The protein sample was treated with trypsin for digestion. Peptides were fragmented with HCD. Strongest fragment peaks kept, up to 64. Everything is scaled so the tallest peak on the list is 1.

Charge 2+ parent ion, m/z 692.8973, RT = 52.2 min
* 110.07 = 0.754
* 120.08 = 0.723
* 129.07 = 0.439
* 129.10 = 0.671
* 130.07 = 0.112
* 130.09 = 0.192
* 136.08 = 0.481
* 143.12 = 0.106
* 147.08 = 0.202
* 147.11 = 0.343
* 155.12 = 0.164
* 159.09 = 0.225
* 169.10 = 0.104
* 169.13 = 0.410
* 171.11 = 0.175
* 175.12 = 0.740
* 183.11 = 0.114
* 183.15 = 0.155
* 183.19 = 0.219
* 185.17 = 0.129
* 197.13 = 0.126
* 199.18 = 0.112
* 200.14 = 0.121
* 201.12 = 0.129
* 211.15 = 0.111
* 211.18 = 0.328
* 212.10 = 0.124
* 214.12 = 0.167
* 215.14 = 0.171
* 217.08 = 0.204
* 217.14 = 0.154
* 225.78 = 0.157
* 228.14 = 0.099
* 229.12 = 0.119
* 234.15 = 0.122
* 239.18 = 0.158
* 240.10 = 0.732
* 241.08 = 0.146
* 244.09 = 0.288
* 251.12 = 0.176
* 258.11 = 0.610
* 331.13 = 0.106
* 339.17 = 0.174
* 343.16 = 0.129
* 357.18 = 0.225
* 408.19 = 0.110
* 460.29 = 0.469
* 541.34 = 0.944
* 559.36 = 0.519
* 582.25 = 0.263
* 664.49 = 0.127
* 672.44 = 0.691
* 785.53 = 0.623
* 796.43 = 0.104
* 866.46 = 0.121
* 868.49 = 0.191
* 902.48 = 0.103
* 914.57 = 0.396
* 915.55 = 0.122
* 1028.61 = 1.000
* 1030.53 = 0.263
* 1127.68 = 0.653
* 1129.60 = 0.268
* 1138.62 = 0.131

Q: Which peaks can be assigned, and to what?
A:
175.12	y1 +R
460.29	y4 +SVV
559.36	y5 +V
672.44	y6 +L
785.53	y7 +L
914.57	y8 +E
1028.61	y9 +N
1127.68	y10 +V
258.11	b2 +EQ
357.18	b3 +V
240.10	b2-H2O
241.08	b2-NH3
339.17	b3-H2O
582.25	b5-H2O
200.14	QV-CO internal
214.12	VN internal
228.14	QV internal
244.09	NE internal
343.16	VNE internal

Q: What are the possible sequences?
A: EQVNELLVSVVR (probable, 90%)

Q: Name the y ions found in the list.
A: y1, y4, y5, y6, y7, y8, y9 and y10.

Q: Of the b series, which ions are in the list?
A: b2 and b3.